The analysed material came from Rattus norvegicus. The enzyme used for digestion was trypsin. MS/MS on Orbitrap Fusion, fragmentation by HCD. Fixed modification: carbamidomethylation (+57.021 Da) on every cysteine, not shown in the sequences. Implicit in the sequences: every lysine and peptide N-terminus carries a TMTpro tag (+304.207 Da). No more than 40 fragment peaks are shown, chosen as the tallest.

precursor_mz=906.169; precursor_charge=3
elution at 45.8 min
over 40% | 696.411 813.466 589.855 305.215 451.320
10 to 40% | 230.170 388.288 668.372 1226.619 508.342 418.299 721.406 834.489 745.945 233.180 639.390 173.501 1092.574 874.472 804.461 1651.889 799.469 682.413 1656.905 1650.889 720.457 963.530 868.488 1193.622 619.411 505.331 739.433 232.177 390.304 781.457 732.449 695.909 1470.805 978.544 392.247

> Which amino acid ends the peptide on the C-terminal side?
K, that is, lysine.

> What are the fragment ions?
305.215 intact tag | 392.247 b1 | 451.320 y1 | 508.342 y2 | 589.855 b6 2+ | 639.390 b7 2+ | 668.372 y3 | 696.411 b8 2+ | 745.945 b9 2+ | 781.457 y4 | 868.488 y5 | 1226.619 y8

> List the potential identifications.
SKPAADVNVPTCSLCGK (confidence 99%)